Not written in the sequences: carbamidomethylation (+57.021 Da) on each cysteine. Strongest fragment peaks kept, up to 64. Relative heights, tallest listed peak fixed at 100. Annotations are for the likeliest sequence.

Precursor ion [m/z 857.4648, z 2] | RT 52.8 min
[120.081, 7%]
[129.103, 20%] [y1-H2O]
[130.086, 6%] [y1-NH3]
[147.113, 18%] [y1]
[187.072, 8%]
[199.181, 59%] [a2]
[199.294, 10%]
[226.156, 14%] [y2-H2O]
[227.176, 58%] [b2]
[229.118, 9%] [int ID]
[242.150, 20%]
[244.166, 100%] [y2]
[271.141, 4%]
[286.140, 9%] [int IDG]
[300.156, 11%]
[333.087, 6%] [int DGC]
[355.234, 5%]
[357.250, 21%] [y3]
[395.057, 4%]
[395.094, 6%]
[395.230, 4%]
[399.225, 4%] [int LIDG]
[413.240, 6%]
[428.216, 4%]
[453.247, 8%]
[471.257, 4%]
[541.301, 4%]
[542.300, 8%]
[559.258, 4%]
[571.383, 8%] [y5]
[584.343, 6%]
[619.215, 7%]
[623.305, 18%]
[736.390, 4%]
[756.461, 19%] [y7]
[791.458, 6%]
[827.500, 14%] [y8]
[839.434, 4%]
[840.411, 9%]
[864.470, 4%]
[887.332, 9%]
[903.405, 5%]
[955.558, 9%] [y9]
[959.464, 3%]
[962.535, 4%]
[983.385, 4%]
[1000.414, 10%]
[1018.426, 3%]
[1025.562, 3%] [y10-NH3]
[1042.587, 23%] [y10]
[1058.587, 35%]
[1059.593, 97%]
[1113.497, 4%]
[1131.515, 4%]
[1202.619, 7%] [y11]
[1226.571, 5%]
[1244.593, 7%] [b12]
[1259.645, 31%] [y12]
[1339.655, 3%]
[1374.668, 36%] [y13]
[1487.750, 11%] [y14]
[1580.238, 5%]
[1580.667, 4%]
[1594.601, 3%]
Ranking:
1. LLIDGCSQAGQTIIPK (99%)
Formula: C74H128N20O24S | Calculated mass: 1712.9131 Da | Precursor mass error: +1.1 ppm | Intensity explained: 57% | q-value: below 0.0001 | Precursor neutral mass: 1712.915 Da | Order not shown by the fragments: G10-Q11
Likely also present: GELQLIPPKLPESYK/2 at m/z 856.49, with 187.072 b2 | 300.156 b3 | 428.216 b4 | 541.301 b5 | 623.305 y5 | 736.390 y6 | 1058.587 y9

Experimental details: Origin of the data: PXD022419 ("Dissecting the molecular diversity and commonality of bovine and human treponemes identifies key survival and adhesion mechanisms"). Experimental condition: organism: Treponema phagedenis; material: cell pellet. Digestion was done with trypsin. The instrument was Q Exactive.